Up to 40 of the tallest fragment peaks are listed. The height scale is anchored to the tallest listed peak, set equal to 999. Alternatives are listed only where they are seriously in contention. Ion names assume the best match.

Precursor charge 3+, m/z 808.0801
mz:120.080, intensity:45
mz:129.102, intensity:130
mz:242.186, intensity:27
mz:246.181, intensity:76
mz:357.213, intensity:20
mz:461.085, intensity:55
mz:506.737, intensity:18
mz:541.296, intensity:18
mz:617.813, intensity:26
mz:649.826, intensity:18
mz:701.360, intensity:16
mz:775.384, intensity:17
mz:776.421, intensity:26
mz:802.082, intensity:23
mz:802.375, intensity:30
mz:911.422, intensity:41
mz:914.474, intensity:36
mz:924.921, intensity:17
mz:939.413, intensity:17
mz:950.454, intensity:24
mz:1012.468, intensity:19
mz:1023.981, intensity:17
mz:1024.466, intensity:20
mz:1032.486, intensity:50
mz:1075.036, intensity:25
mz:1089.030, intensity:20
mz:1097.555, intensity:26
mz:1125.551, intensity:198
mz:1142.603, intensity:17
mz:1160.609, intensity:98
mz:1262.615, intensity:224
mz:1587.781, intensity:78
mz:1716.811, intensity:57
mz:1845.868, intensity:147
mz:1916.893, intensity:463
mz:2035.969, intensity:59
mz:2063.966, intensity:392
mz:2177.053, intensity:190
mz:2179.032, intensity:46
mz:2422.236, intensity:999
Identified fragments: 246.181 y2 +KV, 1160.609 y10, 911.422 b8, 1012.468 b9 +T, 506.737 b9(2+), 1125.551 b10 +I, 1262.615 b11 +H, 1587.781 b14 +PLD, 1716.811 b15 +E, 1845.868 b16 +E, 1916.893 b17 +A, 2063.966 b18 +F, 1032.486 b18(2+), 2177.053 b19 +L, 1089.030 b19(2+), 1142.603 y10-H2O, 1023.981 b18-NH3(2+), 1097.555 a10, 2035.969 a18, 802.082 parent-H2O(3+), 2422.236 parent, 242.186 LK internal, 120.080 immonium F
First choice: RPSPETQDTIHPLDEEAFLKV 0.99
Calculated monoisotopic mass: 2421.2176 Da | Mass error: +0.4 ppm | Explained intensity: 86% | Bonds covered: 10 of 20 | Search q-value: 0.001 | Species: Homo sapiens | Measured neutral mass: 2421.218 Da | Stretches of unproven order: R1-D8, P12-D14, K20-V21

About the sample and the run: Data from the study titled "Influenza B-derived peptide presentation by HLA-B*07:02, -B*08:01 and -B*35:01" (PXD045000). The sample under study is from Homo sapiens. A protease was not used on the sample before the peptides were measured. MS/MS acquired on Q Exactive.